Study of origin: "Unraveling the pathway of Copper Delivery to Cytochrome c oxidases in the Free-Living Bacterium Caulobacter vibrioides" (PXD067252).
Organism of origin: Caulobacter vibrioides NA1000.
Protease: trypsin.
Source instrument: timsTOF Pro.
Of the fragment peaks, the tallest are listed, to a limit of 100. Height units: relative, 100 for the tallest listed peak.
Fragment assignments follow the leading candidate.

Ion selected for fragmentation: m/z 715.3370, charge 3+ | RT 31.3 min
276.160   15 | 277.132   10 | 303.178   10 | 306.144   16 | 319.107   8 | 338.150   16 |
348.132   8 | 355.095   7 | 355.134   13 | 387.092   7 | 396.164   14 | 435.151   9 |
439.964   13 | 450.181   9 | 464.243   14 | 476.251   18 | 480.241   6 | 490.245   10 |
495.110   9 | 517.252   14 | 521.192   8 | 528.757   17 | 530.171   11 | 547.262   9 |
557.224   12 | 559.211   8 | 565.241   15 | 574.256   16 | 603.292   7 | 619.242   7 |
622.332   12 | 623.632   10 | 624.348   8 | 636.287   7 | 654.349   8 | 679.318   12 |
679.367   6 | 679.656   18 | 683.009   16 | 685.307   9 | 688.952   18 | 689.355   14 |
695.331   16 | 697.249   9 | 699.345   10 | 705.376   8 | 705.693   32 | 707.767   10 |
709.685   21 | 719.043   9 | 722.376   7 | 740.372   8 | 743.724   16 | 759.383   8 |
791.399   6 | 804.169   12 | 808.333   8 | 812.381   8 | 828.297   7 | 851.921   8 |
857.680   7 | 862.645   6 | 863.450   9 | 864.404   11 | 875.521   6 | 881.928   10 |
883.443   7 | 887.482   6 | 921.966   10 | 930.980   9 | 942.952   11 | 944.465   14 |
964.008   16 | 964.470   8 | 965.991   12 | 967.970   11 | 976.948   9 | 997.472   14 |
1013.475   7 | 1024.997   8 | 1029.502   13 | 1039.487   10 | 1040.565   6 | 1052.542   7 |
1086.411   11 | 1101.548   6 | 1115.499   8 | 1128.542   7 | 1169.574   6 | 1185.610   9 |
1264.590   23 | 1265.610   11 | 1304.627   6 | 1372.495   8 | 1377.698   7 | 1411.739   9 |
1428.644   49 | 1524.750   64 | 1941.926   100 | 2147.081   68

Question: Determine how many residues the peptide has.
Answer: Length: 20 residues.

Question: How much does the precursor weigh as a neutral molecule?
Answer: Mass (neutral) 2142.989 Da, computed as (m/z − 1.00728) × 3.

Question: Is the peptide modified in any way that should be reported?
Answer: Yes. Mods: carbamidomethylation on C4 and deamidation on N14.

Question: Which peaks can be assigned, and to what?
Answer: 303.178: y3; 624.348: y6; 464.243: y9++; 528.757: y10++; 1264.590: y12; 1377.698: y13; 689.355: y13++; 1524.750: y14; 942.952: y17++; 1941.926: y18; 521.192: b5; 1039.487: y10-NH3; 976.948: b19-NH3++; 319.107: int GC[Carbamidomethyl]T

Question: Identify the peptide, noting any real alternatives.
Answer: AMGC[Carbamidomethyl]TVFIHAETSN[Deamidated]AIHGAR [95%]

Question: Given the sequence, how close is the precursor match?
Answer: The error is -2.2 ppm relative to the theoretical m/z of 715.3386.

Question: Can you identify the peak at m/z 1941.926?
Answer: At m/z 1941.926 the ion is y18, which denotes the last 18 residues (GCTVFIHAETSNAIHGAR), charge 1+.

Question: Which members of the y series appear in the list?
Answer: y3, y6, y9, y10, y12, y13, y14, y17 and y18.

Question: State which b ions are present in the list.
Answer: b5.